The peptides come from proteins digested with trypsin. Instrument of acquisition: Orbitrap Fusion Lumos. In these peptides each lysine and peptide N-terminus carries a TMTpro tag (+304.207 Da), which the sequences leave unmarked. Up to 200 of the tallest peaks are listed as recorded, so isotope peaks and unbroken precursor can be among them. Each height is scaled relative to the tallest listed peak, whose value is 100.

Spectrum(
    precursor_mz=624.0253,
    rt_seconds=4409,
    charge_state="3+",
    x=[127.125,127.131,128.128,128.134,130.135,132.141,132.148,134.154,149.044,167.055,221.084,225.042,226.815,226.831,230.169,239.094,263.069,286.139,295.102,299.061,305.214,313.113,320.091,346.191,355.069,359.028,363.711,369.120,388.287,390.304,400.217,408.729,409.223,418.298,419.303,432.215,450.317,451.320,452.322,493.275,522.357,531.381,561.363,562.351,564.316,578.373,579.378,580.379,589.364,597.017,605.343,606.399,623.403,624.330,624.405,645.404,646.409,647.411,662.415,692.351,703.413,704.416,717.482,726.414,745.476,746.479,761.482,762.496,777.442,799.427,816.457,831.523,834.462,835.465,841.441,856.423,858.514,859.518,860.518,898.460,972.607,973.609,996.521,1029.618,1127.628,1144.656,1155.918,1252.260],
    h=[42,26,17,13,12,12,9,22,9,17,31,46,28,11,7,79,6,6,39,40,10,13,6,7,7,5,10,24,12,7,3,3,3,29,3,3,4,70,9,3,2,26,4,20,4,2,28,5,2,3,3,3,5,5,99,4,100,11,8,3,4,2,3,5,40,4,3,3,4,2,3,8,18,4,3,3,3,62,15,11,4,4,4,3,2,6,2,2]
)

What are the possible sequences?
LIDVNLGDM(+15.99)QK 99%

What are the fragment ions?
y1 at 451.320 | y2 at 579.378 | y3 at 726.414 | y3(2+) at 363.711 | y4 at 841.441 | y5 at 898.460 | b1 at 418.298 | b2 at 531.381 | b3 at 646.409 | b4 at 745.476 | b5 at 859.518 | b6 at 972.607 | b7 at 1029.618 | b8 at 1144.656 | y2-H2O at 561.363 | y2-NH3 at 562.351 | y3-CH4SO at 662.415 | y4-CH4SO at 777.442 | y5-CH4SO at 834.462 | b8-NH3 at 1127.628 | a1 at 390.304 | a4 at 717.482 | a5 at 831.523 | internal-DM(+15.99) at 263.069 | internal-LGD at 286.139 | internal-GDM(+15.99) at 320.091 | intact tag at 305.214 | tag reporter at 127.125 | tag reporter at 127.131 | tag reporter at 128.128 | tag reporter at 128.134 | tag reporter at 130.135 | tag reporter at 132.141 | tag reporter at 132.148 | tag reporter at 134.154 | b1 13C at 419.303 | y1 13C at 452.322 | y2 13C at 580.379 | b3 13C at 647.411 | b4 13C at 746.479 | y5-CH4SO 13C at 835.465 | b5 13C at 860.518 | b6 13C at 973.609